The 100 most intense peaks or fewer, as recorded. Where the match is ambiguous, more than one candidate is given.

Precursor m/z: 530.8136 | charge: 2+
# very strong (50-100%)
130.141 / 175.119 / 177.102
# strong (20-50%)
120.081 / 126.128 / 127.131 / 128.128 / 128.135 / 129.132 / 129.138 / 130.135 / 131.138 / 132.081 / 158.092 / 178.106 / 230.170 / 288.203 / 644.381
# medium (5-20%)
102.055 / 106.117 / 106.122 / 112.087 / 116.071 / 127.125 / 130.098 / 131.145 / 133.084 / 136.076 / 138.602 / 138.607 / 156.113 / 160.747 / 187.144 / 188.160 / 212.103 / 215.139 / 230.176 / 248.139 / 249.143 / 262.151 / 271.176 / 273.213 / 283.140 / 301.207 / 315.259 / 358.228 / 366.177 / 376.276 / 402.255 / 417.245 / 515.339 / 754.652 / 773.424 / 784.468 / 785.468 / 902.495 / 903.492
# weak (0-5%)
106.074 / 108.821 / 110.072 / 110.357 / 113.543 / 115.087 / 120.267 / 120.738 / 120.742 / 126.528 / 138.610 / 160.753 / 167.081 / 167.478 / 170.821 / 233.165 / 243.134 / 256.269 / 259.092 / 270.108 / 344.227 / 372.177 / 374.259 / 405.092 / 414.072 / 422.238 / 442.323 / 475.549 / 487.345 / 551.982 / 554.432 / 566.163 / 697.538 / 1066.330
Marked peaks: 175.119: y1, 288.203: y2, 417.245: y3, 301.207: b1, 402.255: b2, 515.339: b3, 644.381: b4, 773.424: b5, 158.092: y1-NH3, 271.176: y2-NH3, 273.213: a1, 374.259: a2, 487.345: a3, 372.177: internal LEE, 102.055: imm(E), 112.087: imm(R-NH3), 230.170: intact tag, 126.128: reporter, 127.125: reporter, 127.131: reporter, 128.128: reporter, 128.135: reporter, 129.132: reporter, 129.138: reporter, 130.135: reporter, 130.141: reporter, 131.138: reporter, 131.145: reporter
Rank 1: (tmt)-ATLEELR (prob. 75%); else (tmt)-ATLEEIR (prob. 20%)
Precursor neutral mass: 1059.613 Da

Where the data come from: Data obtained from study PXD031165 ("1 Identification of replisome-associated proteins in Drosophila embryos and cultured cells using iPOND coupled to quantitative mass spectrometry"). The sample was sourced from Drosophila melanogaster. Conditions of this sample: material: whole embryos; time: 3-5 h after egg laying (post-MZT); extract: iPOND streptavidin pull-down of EdU-labelled nascent chromatin; multiplexed conditions: EdU pulse and thymidine chase replicates. Digestion of the proteins employed trypsin. Ions fragmented via HCD.